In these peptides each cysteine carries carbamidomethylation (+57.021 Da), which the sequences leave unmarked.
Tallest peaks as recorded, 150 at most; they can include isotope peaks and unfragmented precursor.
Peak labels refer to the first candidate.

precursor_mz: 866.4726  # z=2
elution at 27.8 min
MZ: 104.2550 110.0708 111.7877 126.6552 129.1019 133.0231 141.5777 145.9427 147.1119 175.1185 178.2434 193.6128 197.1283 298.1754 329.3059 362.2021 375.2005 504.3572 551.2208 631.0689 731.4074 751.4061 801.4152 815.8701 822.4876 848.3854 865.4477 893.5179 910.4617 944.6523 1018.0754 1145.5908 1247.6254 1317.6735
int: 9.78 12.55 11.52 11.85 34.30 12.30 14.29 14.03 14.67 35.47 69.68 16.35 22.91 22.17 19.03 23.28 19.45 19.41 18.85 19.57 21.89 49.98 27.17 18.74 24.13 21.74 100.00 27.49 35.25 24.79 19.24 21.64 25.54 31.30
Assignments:
* 147.1119 = y1
* 362.2021 = y3
* 822.4876 = y7
* 893.5179 = y8
* 1145.5908 = y10
* 1317.6735 = y12
* 910.4617 = b9
* 129.1019 = y1-H2O
* 801.4152 = y15-NH3²⁺
* 197.1283 = b2-H2O
* 298.1754 = b3-H2O
* 110.0708 = immonium H
Candidates, best first:
  ITTVATDHAPHLLSQK (prob. 0.90)
Calculated mass: 1730.9315 Da; Residues the ladder does not order: I1-V4, A5-T6, D7-H8, P10-L13, S14-Q15

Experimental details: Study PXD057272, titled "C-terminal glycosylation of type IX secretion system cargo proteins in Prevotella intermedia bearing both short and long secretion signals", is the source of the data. Source organism: Prevotella intermedia ATCC 25611 = DSM 20706. The sample: strain: ATCC 25611; medium: brain-heart infusion and tryptic soy broth with hemin, vitamin K and cysteine; time: 24 h growth. The digestion used trypsin. Tandem mass spectra were obtained on Orbitrap Fusion Lumos.